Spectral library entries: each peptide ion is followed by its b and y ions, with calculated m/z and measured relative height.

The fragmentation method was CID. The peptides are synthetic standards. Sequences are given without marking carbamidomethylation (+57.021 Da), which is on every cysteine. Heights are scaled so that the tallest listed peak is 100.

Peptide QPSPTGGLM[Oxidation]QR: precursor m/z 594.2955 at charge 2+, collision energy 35
1. mz:175.119 int:10 y1
2. mz:226.119 int:10 b2
3. mz:303.178 int:10 y2
4. mz:438.224 int:55 y8++
5. mz:450.213 int:30 y3
6. mz:481.740 int:40 y9++
7. mz:530.266 int:100 y10++
8. mz:563.297 int:40 y4
9. mz:568.273 int:10 b6
10. mz:620.318 int:20 y5
11. mz:677.340 int:40 y6
12. mz:778.388 int:5 y7
13. mz:1013.472 int:15 b10

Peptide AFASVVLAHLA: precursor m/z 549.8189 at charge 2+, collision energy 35
1. mz:203.139 int:19 y2
2. mz:219.113 int:14 b2
3. mz:262.663 int:2 y5++
4. mz:290.150 int:9 b3
5. mz:312.197 int:2 y6++
6. mz:340.198 int:38 y3
7. mz:361.732 int:1 y7++
8. mz:377.182 int:8 b4
9. mz:405.248 int:4 y8++
10. mz:411.235 int:70 y4
11. mz:440.766 int:7 y9++
12. mz:448.753 int:60 b9++
13. mz:476.250 int:68 b5
14. mz:505.295 int:60 b10++
15. mz:514.300 int:25 y10++
16. mz:524.319 int:81 y5
17. mz:575.319 int:25 b6
18. mz:623.388 int:100 y6
19. mz:688.403 int:32 b7
20. mz:722.456 int:21 y7
21. mz:759.440 int:31 b8
22. mz:809.488 int:25 y8
23. mz:880.525 int:34 y9
24. mz:896.499 int:98 b9
25. mz:1009.583 int:4 b10

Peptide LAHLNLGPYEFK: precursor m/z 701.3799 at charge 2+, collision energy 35
1. mz:294.181 int:9 y2
2. mz:322.187 int:14 b3
3. mz:423.224 int:2 y3
4. mz:435.271 int:6 b4
5. mz:549.314 int:8 b5
6. mz:554.793 int:1 b10++
7. mz:609.319 int:100 y10++
8. mz:628.327 int:1 b11++
9. mz:644.838 int:6 y11++
10. mz:662.398 int:19 b6
11. mz:683.340 int:18 y5
12. mz:719.420 int:5 b7
13. mz:740.361 int:35 y6
14. mz:853.445 int:14 y7
15. mz:967.488 int:38 y8
16. mz:979.536 int:3 b9
17. mz:1080.572 int:23 y9
18. mz:1108.579 int:12 b10
19. mz:1217.631 int:1 y10
20. mz:1255.647 int:4 b11

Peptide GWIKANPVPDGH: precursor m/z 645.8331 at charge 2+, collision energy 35
1. mz:213.098 int:12 y2
2. mz:244.108 int:20 b2
3. mz:311.153 int:2 y6++
4. mz:328.125 int:8 y3
5. mz:335.687 int:1 b6++
6. mz:357.192 int:21 b3
7. mz:368.175 int:2 y7++
8. mz:384.214 int:8 b7++
9. mz:403.693 int:9 y8++
10. mz:425.178 int:100 y4
11. mz:467.741 int:14 y9++
12. mz:482.274 int:7 b9++
13. mz:485.287 int:10 b4
14. mz:524.246 int:31 y5
15. mz:539.788 int:16 b10++
16. mz:556.324 int:39 b5
17. mz:568.298 int:10 b11++
18. mz:617.322 int:35 y11++
19. mz:621.299 int:45 y6
20. mz:670.367 int:24 b6
21. mz:735.342 int:17 y7
22. mz:767.420 int:9 b7
23. mz:806.379 int:42 y8
24. mz:866.488 int:86 b8
25. mz:934.474 int:27 y9
26. mz:963.541 int:8 b9
27. mz:1047.558 int:13 y10
28. mz:1078.568 int:12 b10
29. mz:1135.589 int:9 b11

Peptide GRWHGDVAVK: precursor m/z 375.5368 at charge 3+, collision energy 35
1. mz:147.113 int:10 y1
2. mz:214.130 int:1 b2
3. mz:246.181 int:3 y2
4. mz:266.160 int:4 y5++
5. mz:269.138 int:20 b4++
6. mz:294.671 int:3 y6++
7. mz:297.648 int:8 b5++
8. mz:317.218 int:3 y3
9. mz:355.162 int:29 b6++
10. mz:363.201 int:5 y7++
11. mz:404.696 int:26 b7++
12. mz:416.287 int:13 y4
13. mz:440.215 int:100 b8++
14. mz:456.240 int:2 y8++
15. mz:489.749 int:35 b9++
16. mz:531.314 int:5 y5
17. mz:537.268 int:2 b4
18. mz:588.335 int:21 y6
19. mz:879.422 int:6 b8

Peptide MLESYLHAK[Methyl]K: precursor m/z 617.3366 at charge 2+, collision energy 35
1. mz:245.132 int:31 b2
2. mz:289.223 int:12 y2
3. mz:360.261 int:21 y3
4. mz:374.174 int:21 b3
5. mz:387.237 int:1 y6++
6. mz:430.753 int:27 y7++
7. mz:461.206 int:5 b4
8. mz:495.274 int:79 y8++
9. mz:497.319 int:51 y4
10. mz:544.284 int:21 b9++
11. mz:551.816 int:43 y9++
12. mz:610.404 int:40 y5
13. mz:624.270 int:3 b5
14. mz:737.354 int:6 b6
15. mz:773.467 int:36 y6
16. mz:860.499 int:100 y7
17. mz:874.413 int:27 b7
18. mz:945.450 int:25 b8
19. mz:989.541 int:96 y8
20. mz:1087.560 int:36 b9
21. mz:1102.625 int:11 y9

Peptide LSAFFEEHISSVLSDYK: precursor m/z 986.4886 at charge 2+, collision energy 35
1. mz:310.176 int:20 y2
2. mz:425.203 int:9 y3
3. mz:512.235 int:14 y4
4. mz:566.297 int:1 b5
5. mz:581.282 int:2 b10++
6. mz:625.319 int:21 y5
7. mz:639.322 int:3 y11++
8. mz:674.333 int:1 b12++
9. mz:695.340 int:3 b6
10. mz:703.844 int:2 y12++
11. mz:724.388 int:9 y6
12. mz:774.391 int:2 b14++
13. mz:777.378 int:26 y13++
14. mz:811.420 int:14 y7
15. mz:824.383 int:4 b7
16. mz:831.904 int:2 b15++
17. mz:850.912 int:21 y14++
18. mz:886.430 int:37 y15++
19. mz:898.452 int:100 y8
20. mz:929.947 int:14 y16++
21. mz:961.441 int:30 b8
22. mz:1011.536 int:37 y9
23. mz:1074.526 int:75 b9
24. mz:1148.595 int:53 y10
25. mz:1161.557 int:18 b10
26. mz:1248.589 int:10 b11
27. mz:1277.637 int:36 y11
28. mz:1347.658 int:13 b12
29. mz:1406.680 int:28 y12
30. mz:1460.742 int:24 b13
31. mz:1547.774 int:8 b14
32. mz:1553.748 int:17 y13
33. mz:1662.801 int:37 b15
34. mz:1700.817 int:4 y14
35. mz:1825.864 int:4 b16

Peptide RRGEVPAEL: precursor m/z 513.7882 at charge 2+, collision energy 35
1. mz:250.140 int:6 b4++
2. mz:261.145 int:2 y2
3. mz:299.675 int:6 b5++
4. mz:313.210 int:4 b2
5. mz:348.201 int:8 b6++
6. mz:370.231 int:14 b3
7. mz:383.720 int:18 b7++
8. mz:429.234 int:27 y4
9. mz:448.241 int:100 b8++
10. mz:499.274 int:12 b4
11. mz:528.303 int:10 y5
12. mz:598.342 int:14 b5

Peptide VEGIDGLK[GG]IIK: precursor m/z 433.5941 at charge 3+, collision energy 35
1. mz:130.602 int:3 y2++
2. mz:147.113 int:13 y1
3. mz:187.144 int:1 y3++
4. mz:229.118 int:27 b2
5. mz:260.197 int:14 y2
6. mz:286.140 int:5 b3
7. mz:308.213 int:10 y4++
8. mz:364.755 int:3 y5++
9. mz:373.281 int:17 y3
10. mz:393.266 int:21 y6++
11. mz:399.224 int:4 b4
12. mz:450.779 int:10 y7++
13. mz:463.751 int:1 b8++
14. mz:507.321 int:7 y8++
15. mz:514.251 int:13 b5
16. mz:520.293 int:4 b9++
17. mz:535.832 int:100 y9++
18. mz:571.272 int:14 b6
19. mz:576.835 int:4 b10++
20. mz:600.353 int:24 y10++
21. mz:615.419 int:17 y4
22. mz:684.356 int:6 b7
23. mz:785.524 int:2 y6
24. mz:900.551 int:3 y7
25. mz:926.494 int:2 b8
26. mz:1039.578 int:3 b9

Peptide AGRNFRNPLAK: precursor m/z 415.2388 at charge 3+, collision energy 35
1. mz:129.066 int:8 b2
2. mz:147.113 int:6 y1
3. mz:200.109 int:2 b4++
4. mz:218.150 int:5 y2
5. mz:331.234 int:1 y3
6. mz:351.693 int:5 b6++
7. mz:408.715 int:17 b7++
8. mz:428.287 int:3 y4
9. mz:457.241 int:4 b8++
10. mz:480.275 int:2 y8++
11. mz:513.783 int:58 b9++
12. mz:542.330 int:2 y5
13. mz:549.302 int:100 b10++
14. mz:558.325 int:32 y9++

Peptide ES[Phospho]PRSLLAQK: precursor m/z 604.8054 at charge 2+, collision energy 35
1. mz:275.171 int:4 y2
2. mz:297.048 int:2 b2
3. mz:330.208 int:4 y6++
4. mz:346.208 int:18 y3
5. mz:375.663 int:2 b6++
6. mz:432.205 int:3 b7++
7. mz:456.785 int:100 y8++
8. mz:459.293 int:10 y4
9. mz:467.723 int:6 b8++
10. mz:531.753 int:10 b9++
11. mz:540.284 int:33 y9++
12. mz:572.377 int:22 y5
13. mz:659.409 int:5 y6
14. mz:750.318 int:2 b6
15. mz:863.402 int:4 b7
16. mz:912.562 int:2 y8
17. mz:1062.498 int:3 b9
18. mz:1079.561 int:1 y9

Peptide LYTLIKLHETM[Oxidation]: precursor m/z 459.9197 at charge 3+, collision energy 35
1. mz:166.053 int:1 y1
2. mz:277.155 int:9 b2
3. mz:378.202 int:2 b3
4. mz:444.236 int:3 y7++
5. mz:500.778 int:3 y8++
6. mz:551.302 int:100 y9++
7. mz:606.853 int:1 b10++
8. mz:632.834 int:27 y10++

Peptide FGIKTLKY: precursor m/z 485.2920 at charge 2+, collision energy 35
1. mz:182.081 int:42 y1
2. mz:205.097 int:20 b2
3. mz:310.176 int:23 y2
4. mz:318.181 int:8 b3
5. mz:326.705 int:2 y5++
6. mz:330.708 int:1 b6++
7. mz:383.247 int:11 y6++
8. mz:394.755 int:61 b7++
9. mz:411.758 int:31 y7++
10. mz:423.260 int:5 y3
11. mz:446.276 int:8 b4
12. mz:524.308 int:20 y4
13. mz:547.324 int:12 b5
14. mz:652.403 int:36 y5
15. mz:660.408 int:100 b6
16. mz:765.487 int:12 y6
17. mz:788.503 int:56 b7
18. mz:822.508 int:14 y7